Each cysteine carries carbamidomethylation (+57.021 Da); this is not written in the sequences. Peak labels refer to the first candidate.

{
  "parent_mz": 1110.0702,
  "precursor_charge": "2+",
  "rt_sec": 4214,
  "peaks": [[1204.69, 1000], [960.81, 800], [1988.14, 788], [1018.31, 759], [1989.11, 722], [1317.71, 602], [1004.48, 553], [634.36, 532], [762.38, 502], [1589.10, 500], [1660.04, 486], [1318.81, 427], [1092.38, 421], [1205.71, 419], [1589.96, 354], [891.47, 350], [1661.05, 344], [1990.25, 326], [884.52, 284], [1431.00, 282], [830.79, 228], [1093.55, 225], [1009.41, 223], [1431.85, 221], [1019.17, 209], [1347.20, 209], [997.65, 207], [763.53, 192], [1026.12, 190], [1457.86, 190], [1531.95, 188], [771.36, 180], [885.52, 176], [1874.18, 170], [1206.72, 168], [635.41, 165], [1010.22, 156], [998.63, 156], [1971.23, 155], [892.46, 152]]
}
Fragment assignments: y6 634.36 | y7 762.38 | y8 891.47 | y9 1004.48 | y11 1204.69 | y12 1317.71 | y13 1431.00 | y14 1531.95 | y15 1589.10 | y16 1660.04 | y16 2+ 830.79 | y18 2+ 960.81 | y19 2+ 1018.31 | b14 1457.86 | b19 1988.14 | y19-H2O 2+ 1009.41 | b8-H2O 771.36 | b9-H2O 884.52 | b10-H2O 997.65 | b19-NH3 1971.23 | y6 isotope 635.41 | y7 isotope 763.53 | b9-H2O isotope 885.52 | y8 isotope 892.46 | b10-H2O isotope 998.63 | y11 isotope 1205.71 | y12 isotope 1318.81 | y13 isotope 1431.85 | y15 isotope 1589.96 | y16 isotope 1661.05 | b19 isotope 1989.11
Best candidate: SPDFIAGTLLSLLEKGTEN[+0.9840]GR (probable)
Modifications: deamidation on N19 | Molecular formula: C97H159N25O34 | Precursor mass error: -10.0 ppm | Bond coverage: 13 of 20 | Protein's organism: Bacillus subtilis | Observed mass: 2218.126 Da | Residues whose order the peaks leave open: S1-P2, F4-I5, S11-L12, G16-N19, G20-R21

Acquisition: Species of origin: Bacillus subtilis subsp. subtilis str. 168. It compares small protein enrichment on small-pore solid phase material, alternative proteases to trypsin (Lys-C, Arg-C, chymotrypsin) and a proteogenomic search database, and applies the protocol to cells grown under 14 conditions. Experimental condition: strain: 168 trp+; material: cells (intracellular proteins); extract: Arg-C digest; method: LTQ Orbitrap Elite, CID. Protein digestion was performed with trypsin. Spectra were acquired by CID fragmentation. Fragment m/z values are accurate only to about 0.5.